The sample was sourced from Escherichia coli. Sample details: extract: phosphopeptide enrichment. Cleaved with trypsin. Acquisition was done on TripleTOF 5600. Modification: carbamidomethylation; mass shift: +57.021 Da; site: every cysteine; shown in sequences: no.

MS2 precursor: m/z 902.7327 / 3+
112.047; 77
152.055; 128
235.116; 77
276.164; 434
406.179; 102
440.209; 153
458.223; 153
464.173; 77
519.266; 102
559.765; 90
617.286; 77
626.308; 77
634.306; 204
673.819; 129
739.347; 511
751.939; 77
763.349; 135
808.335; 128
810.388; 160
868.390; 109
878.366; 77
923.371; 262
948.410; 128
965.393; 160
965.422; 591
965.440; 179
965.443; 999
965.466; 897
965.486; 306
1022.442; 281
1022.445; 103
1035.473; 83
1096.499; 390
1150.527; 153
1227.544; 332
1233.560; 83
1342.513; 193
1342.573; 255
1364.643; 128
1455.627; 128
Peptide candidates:
1. DPHGNIECVQTLDMMPENFSDTR	0.90
Formula: C111H172N32O41S3; Precursor error: +9.0 ppm; Backbone bonds with an ion: 13 of 22; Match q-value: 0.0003; From protein: 6-phosphogluconolactonase (pgl, Q8X926); Observed mass: 2705.176 Da; Residues whose order the peaks leave open: D1-I6, N18-D21, T22-R23
Fragment annotation:
276.164	y2
739.347	y6
868.390	y7
965.440	y8
1096.499	y9
1227.544	y10
1342.573	y11
1455.627	y12
634.306	b6
763.349	b7
923.371	b8
1022.442	b9
1150.527	b10
1364.643	b12
948.410	y8-NH3
617.286	b6-NH3
1233.560	b11-H2O
673.819	b12-H2O++